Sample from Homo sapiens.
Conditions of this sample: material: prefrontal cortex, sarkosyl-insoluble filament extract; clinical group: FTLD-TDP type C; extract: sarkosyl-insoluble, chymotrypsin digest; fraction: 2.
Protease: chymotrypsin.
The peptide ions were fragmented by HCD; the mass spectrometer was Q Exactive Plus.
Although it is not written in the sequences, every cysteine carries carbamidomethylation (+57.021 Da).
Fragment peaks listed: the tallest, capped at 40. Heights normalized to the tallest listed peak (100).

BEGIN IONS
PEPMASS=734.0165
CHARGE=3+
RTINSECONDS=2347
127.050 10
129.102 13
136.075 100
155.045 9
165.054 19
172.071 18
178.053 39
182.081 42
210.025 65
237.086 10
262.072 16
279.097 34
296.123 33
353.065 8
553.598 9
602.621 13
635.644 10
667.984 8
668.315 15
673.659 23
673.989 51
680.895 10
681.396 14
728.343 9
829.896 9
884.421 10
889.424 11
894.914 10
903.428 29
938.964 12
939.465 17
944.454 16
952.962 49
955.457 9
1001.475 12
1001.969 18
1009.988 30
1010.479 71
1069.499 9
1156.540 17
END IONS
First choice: GNSTNKKDAQSNAARDFVNY
Confidence: very likely, 90%
Monoisotopic mass: 2199.0305 Da; Precursor mass error: -1.3 ppm; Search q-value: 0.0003; Source protein: ATP-dependent RNA helicase A (DHX9, Q08211); Species: Homo sapiens; Precursor neutral mass: 2199.028 Da; Peptide ends: one end was not made by the enzyme
Peak annotations:
182.081: y_1
296.123: y_2
884.421: y_7
955.457: y_8
1069.499: y_9
1156.540: y_10
172.071: b_2
829.896: b_16²⁺
903.428: b_17²⁺
952.962: b_18²⁺
1009.988: b_19²⁺
279.097: y_2-NH3
155.045: b_2-NH3
894.914: b_17-NH3²⁺
944.454: b_18-NH3²⁺
1001.475: b_19-NH3²⁺
728.343: p-NH3³⁺
136.075: Y immonium
1001.969: b_19-NH3²⁺ M+1